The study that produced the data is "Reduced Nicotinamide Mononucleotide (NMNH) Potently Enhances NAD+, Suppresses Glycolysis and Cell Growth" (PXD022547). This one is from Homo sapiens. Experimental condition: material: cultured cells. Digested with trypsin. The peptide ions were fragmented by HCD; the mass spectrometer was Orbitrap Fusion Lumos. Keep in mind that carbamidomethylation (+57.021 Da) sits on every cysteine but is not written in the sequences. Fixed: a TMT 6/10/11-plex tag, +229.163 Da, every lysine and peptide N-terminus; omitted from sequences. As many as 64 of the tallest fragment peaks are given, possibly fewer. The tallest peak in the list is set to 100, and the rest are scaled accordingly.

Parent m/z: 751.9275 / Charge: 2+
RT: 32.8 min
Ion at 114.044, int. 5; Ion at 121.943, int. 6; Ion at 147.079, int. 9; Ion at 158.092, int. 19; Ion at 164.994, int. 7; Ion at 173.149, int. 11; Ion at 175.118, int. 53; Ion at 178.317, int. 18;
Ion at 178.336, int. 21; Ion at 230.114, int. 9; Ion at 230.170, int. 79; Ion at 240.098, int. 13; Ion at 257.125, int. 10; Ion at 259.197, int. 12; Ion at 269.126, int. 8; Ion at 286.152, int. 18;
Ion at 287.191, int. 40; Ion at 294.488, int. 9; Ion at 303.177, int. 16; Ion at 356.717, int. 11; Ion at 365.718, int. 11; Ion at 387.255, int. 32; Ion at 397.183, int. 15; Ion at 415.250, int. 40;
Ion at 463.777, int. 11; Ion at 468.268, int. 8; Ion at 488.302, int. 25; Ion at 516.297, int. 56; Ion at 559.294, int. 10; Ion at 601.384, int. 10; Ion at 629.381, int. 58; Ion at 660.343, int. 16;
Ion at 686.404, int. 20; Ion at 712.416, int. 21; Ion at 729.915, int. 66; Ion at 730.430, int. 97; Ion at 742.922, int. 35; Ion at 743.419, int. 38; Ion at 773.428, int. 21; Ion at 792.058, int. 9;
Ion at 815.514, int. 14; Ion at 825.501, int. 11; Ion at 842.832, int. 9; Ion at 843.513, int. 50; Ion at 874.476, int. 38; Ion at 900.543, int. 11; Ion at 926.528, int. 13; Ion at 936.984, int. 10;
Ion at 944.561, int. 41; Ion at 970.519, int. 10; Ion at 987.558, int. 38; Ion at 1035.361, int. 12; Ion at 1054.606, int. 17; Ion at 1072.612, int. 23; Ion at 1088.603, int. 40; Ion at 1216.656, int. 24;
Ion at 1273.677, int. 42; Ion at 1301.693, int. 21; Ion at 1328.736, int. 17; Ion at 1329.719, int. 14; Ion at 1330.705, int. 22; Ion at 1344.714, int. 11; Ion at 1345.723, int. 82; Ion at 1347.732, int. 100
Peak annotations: {"175.118": "y1 +R", "303.177": "y2 +Q", "559.294": "y4 +QQ", "660.343": "y5 +T", "773.428": "y6 +L", "874.476": "y7 +T", "987.558": "y8 +L", "1088.603": "y9 +T", "1216.656": "y10 +Q", "287.191": "b1 +G", "415.250": "b2 +Q", "516.297": "b3 +T", "629.381": "b4 +L", "730.430": "b5 +T", "843.513": "b6 +L", "944.561": "b7 +T", "1072.612": "b8 +Q", "1328.736": "b10 +QQ", "158.092": "y1-NH3", "286.152": "y2-NH3", "712.416": "b5-H2O", "825.501": "b6-H2O", "1054.606": "b8-H2O", "259.197": "a1", "387.255": "a2", "488.302": "a3", "601.384": "a4", "815.514": "a6", "742.922": "p-H2O 2+", "743.419": "p-NH3 2+", "230.114": "internal QT", "257.125": "internal QQ", "230.170": "tag ion"}
Top hit: GQTLTLTQQQR
Conf.: 99%
Mods: only the fixed ones | Calculated monoisotopic mass: 1501.8415 Da | Error: -0.7 ppm | Bonds covered: 10 of 10 | Source protein: Calcium-transporting ATPase type 2C member 1 (ATP2C1, P98194) | Residues: 497-507 | Species: Homo sapiens | Observed mass: 1501.840 Da | Stretches of unproven order: none